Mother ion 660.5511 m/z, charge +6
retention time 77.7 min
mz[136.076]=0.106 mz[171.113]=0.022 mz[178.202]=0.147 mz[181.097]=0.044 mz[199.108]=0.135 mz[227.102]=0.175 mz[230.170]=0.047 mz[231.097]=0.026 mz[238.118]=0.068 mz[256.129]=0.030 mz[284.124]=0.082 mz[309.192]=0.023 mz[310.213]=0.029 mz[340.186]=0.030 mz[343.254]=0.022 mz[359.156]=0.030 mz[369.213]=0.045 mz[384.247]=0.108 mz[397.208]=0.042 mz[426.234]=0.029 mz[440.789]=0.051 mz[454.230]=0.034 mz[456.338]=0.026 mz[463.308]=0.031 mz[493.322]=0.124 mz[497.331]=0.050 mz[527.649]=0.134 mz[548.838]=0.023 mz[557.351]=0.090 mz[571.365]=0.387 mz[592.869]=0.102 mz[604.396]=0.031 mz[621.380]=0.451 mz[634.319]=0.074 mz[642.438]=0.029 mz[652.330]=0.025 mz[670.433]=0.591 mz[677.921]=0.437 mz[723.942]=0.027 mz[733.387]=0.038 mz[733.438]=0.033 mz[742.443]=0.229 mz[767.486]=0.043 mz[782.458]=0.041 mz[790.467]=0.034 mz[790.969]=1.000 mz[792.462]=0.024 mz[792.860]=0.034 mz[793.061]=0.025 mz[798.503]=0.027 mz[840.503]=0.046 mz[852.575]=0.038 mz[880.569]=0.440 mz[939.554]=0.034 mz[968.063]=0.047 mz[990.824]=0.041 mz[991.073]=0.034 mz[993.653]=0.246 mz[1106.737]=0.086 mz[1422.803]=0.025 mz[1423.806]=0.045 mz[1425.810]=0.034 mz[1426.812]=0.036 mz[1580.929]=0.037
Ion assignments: 136.076 imm(Y), 171.113 int. GL, 181.097 int. PT-H2O, 199.108 int. PT, 227.102 int. PE, 230.170 whole tag, 231.097 int. TE, 238.118 int. GPT-H2O, 256.129 int. GPT, 284.124 int. PEG, 310.213 y6^3, 340.186 int. PEL, 343.254 b1, 359.156 int. TEQ, 369.213 int. LGPT, 397.208 int. PEGL, 454.230 int. PEGLG, 456.338 b2, 463.308 y2, 493.322 y7^2, 527.649 y13^3, 548.838 y8-NH3^2, 557.351 y8^2, 571.365 b3, 592.869 y9^2, 621.380 y10^2, 642.438 a4, 670.433 b4, 677.921 y11^2, 733.438 y12-H2O^2, 742.443 y12^2, 767.486 b5, 782.458 y13-NH3^2, 790.969 y13^2, 792.462 parent^5, 798.503 y5-NH3, 840.503 y14^2, 852.575 a6, 880.569 b6, 939.554 y16^2, 968.063 y17^2, 993.653 b7, 1106.737 b8, 1580.929 y13
ID: [TMT6plex]-LLDVPILLTEQYPEGLGPTVPELGAQGIRPVSK[TMT6plex]
Match confidence: 99%
Mods: a TMT 6/10/11-plex tag on the N-terminus and a TMT 6/10/11-plex tag on K33
Formula: C176[13C]8H303N41[15N]2O52
Explained intensity: 86%
Backbone bonds with an ion: 20 of 32
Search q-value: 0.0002
Observed mass: 3957.263 Da
Stretches of unproven order: T9-L16, P18-T19, I28-V31, S32-K33

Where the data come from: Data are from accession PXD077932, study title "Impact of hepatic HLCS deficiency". This one is from Mus musculus. Sample details: run type: fraction series; material: liver; genotype: Hlcs floxed; time: 24 h fasted; tmt mix: eGFP-injected control and iCre-injected Hlcs liver knockout; fraction: 11. Digestion was done with trypsin. Instrument used: Orbitrap Fusion Lumos. Fragmentation used: HCD.